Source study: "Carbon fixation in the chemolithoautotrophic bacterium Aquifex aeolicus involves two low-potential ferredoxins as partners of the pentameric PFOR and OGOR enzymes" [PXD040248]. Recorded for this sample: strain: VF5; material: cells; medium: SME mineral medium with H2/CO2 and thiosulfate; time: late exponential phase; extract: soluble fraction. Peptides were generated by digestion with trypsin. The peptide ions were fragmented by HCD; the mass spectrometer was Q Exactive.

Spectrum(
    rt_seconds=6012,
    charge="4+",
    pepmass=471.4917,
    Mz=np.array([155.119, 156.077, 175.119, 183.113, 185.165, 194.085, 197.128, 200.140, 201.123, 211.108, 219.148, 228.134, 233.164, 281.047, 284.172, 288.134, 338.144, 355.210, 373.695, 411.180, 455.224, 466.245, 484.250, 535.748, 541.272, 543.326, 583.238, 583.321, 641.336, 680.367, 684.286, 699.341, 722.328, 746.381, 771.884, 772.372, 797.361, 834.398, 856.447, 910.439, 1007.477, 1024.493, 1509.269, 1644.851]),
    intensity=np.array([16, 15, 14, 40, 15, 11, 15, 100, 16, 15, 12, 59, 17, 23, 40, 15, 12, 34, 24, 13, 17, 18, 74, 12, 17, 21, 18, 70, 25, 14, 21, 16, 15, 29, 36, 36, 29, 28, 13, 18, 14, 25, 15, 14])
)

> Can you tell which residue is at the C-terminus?
K, lysine.

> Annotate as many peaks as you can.
a2	200.140
b2-NH3	211.108
b2	228.134
y2	284.172
internal EAH	338.144
y3	355.210
y6++	373.695
internal C(+57.02)HL	411.180
y4-H2O	466.245
y4	484.250
y5	583.321
y11++	641.336
b6-NH3	722.328
y6	746.381
y13++	771.884
b9-NH3	1007.477
b9	1024.493

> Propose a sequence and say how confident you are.
LNITC(+57.02)HLGDLYVEAHK
Certainty: very strong

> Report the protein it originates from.
Phosphoglycerate mutase (pgmA, O67797), residues 195 to 210.

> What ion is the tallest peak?
m/z 200.140 is assigned as a2, that is, the first 2 residues (LN), charge 1+, minus CO.